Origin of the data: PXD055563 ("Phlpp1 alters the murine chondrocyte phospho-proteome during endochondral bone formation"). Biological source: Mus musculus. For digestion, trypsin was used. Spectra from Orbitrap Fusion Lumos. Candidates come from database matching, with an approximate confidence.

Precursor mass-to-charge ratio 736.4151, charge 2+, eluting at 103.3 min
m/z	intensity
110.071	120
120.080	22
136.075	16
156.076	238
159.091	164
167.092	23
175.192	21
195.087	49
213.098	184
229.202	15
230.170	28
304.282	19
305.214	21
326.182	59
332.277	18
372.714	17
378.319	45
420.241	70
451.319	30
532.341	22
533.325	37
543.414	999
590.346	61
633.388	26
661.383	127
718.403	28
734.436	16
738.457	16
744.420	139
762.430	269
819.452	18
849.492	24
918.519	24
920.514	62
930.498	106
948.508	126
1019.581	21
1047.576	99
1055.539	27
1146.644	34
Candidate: [TMTpro]-DLGATWVVLGH (0.99)
Modifications: a TMTpro tag on the N-terminus | Elemental formula: C62[13C]7H107N15[15N]2O18 | Precursor error: +0.1 ppm | Share of listed intensity explained: 59% | Measured neutral mass: 1470.816 Da | Peptide ends: one end was not made by the enzyme
Interpreted peaks: 110.071 is imm(H) | 156.076 is y_1 | 159.091 is imm(W) | 195.087 is y_2-H2O | 213.098 is y_2 | 305.214 is intact tag | 326.182 is y_3 | 420.241 is b_1 | 533.325 is b_2 | 590.346 is b_3 | 633.388 is a_4 | 661.383 is b_4 | 734.436 is a_5 | 744.420 is b_5-H2O | 762.430 is b_5 | 920.514 is a_6 | 930.498 is b_6-H2O | 948.508 is b_6 | 1019.581 is a_7 | 1047.576 is b_7 | 1146.644 is b_8